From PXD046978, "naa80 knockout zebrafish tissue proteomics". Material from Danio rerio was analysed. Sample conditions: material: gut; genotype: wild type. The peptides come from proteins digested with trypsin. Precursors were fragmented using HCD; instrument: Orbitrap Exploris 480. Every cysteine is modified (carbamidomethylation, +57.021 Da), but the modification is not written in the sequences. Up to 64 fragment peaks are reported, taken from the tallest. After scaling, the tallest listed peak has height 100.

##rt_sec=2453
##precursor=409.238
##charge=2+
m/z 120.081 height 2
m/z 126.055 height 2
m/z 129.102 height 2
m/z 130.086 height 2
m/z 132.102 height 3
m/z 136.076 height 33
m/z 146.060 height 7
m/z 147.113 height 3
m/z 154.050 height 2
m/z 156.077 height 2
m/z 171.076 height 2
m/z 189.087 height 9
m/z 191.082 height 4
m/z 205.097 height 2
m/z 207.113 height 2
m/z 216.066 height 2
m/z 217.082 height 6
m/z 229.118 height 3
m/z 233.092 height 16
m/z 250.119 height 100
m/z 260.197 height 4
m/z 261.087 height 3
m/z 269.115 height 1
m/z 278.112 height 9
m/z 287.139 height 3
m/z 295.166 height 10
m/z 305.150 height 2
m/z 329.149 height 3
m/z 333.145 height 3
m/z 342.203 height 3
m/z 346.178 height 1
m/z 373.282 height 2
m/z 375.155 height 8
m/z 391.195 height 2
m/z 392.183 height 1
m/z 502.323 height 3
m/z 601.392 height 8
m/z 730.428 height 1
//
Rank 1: SEVEILK
Match probability: 0.90
Formula: C36H64N8O13 | Explained intensity: 14% | Residues whose order the peaks leave open: none
Ions assigned: 129.102: y1-H2O | 130.086: y1-NH3 | 147.113: y1 | 189.087: a2 | 217.082: b2 | 260.197: y2 | 373.282: y3 | 502.323: y4 | 601.392: y5 | 730.428: y6